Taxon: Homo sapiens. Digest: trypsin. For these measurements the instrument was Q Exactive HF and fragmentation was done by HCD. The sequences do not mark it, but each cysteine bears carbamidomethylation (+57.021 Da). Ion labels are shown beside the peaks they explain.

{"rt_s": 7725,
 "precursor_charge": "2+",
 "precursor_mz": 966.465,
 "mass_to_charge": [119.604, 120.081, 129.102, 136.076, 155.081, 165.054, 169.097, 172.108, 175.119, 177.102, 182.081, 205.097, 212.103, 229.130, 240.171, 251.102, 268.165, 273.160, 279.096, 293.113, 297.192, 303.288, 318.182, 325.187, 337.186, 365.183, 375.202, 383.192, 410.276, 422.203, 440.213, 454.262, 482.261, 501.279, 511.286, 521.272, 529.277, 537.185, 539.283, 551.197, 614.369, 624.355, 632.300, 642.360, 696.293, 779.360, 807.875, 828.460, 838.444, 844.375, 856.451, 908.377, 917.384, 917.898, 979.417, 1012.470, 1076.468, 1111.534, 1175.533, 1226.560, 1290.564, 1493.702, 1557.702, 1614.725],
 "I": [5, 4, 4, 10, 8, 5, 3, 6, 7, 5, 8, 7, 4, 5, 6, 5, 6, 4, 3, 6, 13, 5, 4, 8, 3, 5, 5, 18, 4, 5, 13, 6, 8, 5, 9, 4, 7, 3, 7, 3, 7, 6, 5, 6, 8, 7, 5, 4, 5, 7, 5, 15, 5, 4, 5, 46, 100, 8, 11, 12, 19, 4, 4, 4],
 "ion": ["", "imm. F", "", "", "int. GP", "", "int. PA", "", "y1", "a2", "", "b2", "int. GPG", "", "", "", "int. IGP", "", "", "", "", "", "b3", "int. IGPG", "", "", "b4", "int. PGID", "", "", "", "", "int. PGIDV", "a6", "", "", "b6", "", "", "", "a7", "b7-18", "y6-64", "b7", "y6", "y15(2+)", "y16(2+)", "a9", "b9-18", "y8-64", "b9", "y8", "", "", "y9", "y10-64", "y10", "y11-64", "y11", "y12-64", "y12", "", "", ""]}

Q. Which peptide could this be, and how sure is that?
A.
* GFIGPGIDVPAPDM(ox)STGER [secure, 99%]

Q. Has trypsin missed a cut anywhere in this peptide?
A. No site was missed.

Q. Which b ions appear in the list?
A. b2, b3, b4, b6, b7 and b9.

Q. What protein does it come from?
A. Glutamate dehydrogenase 1, mitochondrial (GLUD1, P00367), residues 213 to 231.

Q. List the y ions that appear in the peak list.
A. y1, y6, y8, y9, y10, y11, y12, y15 and y16.